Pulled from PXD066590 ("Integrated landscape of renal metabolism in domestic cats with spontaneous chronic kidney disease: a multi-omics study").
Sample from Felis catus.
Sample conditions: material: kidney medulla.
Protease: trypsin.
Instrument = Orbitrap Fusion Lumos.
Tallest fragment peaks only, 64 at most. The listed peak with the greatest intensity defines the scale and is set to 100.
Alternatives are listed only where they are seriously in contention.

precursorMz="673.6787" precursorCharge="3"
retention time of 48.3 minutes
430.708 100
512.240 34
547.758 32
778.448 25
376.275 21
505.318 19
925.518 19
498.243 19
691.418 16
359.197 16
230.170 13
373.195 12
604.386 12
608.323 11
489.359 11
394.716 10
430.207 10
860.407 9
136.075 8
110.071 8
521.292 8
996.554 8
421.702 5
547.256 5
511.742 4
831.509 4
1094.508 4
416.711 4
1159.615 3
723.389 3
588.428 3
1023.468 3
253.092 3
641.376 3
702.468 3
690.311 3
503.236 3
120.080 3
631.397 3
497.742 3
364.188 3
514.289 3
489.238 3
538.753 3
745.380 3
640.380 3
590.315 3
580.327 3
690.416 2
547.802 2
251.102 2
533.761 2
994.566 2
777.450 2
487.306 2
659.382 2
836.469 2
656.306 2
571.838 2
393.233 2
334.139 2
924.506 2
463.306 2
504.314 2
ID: (+229.16)-YQSHDYAFSSVEK(+229.16)
Probability correct: 0.99
Alternatives: nothing close
Molecular formula: C86[13C]8H137N19[15N]2O28 | Monoisotopic mass: 2018.0151 Da | Precursor error: -0.4 ppm | Matched intensity: 74% | Cleavages seen: 12 of 12 | Protein: Prenylcysteine oxidase 1 (PCYOX1, A0ABI7X930) | Taxon: Felis catus
Fragment ions:
  376.275 y1+
  505.318 y2+
  604.386 y3+
  691.418 y4+
  778.448 y5+
  925.518 y6+
  996.554 y7+
  1159.615 y8+
  393.233 b1+
  521.292 b2+
  608.323 b3+
  745.380 b4+
  373.195 b4++
  860.407 b5+
  430.708 b5++
  1023.468 b6+
  512.240 b6++
  1094.508 b7+
  547.758 b7++
  487.306 y2-H2O+
  590.315 b3-H2O+
  364.188 b4-H2O++
  421.702 b5-H2O++
  503.236 b6-H2O++
  538.753 b7-H2O++
  580.327 a3+
  253.092 internal HD
  110.071 Imm-H
  120.080 Imm-F
  136.075 Imm-Y
  230.170 cleaved tag